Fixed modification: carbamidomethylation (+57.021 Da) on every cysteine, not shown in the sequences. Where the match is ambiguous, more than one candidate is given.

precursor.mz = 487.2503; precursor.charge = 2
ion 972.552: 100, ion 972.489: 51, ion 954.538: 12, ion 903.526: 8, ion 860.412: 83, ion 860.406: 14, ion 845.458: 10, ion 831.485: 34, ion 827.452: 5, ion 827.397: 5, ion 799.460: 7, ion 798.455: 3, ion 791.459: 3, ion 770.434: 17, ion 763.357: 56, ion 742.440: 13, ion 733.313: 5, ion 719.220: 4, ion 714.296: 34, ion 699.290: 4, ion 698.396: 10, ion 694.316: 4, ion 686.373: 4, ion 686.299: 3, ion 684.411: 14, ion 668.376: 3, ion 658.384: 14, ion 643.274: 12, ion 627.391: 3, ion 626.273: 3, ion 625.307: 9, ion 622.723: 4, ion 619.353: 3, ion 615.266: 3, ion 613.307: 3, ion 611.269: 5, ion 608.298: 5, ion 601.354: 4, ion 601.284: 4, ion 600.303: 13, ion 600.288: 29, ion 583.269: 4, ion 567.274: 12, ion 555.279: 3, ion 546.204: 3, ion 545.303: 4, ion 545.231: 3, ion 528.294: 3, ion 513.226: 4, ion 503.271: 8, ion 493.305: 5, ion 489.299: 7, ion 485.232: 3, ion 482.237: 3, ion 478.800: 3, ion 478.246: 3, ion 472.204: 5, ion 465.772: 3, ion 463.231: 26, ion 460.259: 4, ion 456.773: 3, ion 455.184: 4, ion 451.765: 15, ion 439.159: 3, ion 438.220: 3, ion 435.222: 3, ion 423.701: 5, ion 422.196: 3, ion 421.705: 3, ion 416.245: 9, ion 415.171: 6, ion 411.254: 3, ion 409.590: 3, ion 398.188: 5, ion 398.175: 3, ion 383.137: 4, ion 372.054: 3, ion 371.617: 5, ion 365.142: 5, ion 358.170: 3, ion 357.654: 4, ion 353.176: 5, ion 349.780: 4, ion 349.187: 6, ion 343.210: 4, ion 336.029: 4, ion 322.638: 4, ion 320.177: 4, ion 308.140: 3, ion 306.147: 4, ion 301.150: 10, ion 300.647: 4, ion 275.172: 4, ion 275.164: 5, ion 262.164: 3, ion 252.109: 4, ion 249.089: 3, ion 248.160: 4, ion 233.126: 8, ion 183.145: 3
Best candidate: LPYHNMAK
Estimated probability: 0.99
Modifications: none | Chemical formula: C44H68N12O11S | Monoisotopic mass: 972.4851 Da | Error: +0.9 ppm | Share of listed intensity explained: 18% | Bonds covered: 6 of 7 | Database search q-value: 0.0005 | Protein: Ceramide hydroxylase (cerH, A0A0H3C677) | Species: Caulobacter vibrioides | Residues whose order the peaks leave open: M6-A7
Fragment matches:
349.187	y3
463.231	y4
600.288	y5
300.647	y5^2
763.357	y6
860.406	y7
625.307	b5
827.397	b7
583.269	y5-17
422.196	y7-17^2
478.246	parent-18^2
Probable second peptide in the scan: AAFGRPVAGK (2+), giving y3 275.172, b5 503.271, y6 627.391, y7 684.411, b9 827.452, y8 831.485

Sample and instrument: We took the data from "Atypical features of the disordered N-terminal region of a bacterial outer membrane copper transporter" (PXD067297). Taxon: Caulobacter vibrioides NA1000. The sample: strain: NA1000; medium: PYE. The protease here was trypsin. Run on timsTOF Pro.